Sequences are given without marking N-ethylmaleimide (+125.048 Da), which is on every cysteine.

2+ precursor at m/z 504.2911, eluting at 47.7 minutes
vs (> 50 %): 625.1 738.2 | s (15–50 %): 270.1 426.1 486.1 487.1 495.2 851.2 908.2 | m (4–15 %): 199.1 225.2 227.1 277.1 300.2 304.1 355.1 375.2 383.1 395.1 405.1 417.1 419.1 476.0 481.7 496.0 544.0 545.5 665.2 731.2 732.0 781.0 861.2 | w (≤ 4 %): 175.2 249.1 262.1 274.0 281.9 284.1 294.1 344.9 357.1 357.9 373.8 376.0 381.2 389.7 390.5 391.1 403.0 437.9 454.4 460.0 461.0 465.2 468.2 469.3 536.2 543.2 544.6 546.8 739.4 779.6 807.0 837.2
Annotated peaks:
- y2 +FK, 294.1
- y3 +T, 395.1
- y5 +ET, 625.1
- y6 +I, 738.2
- y7 +I, 851.2
- y7^2, 426.1
- y8 +G, 908.2
- b3 +VGI, 270.1
- b4 +I, 383.1
- b8, 861.2
- a4, 355.1
- prec-18^2, 495.2
Plausible peptides: {"VGIIETTFK": 0.99}
Modifications: none; Precursor error: -2.2 ppm; Residues whose order the peaks leave open: E5-T6

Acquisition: Proteins were cut into peptides with trypsin. Mass spectrometer Orbitrap Fusion Lumos, fragmentation CID. Fragment m/z values are accurate only to about 0.5.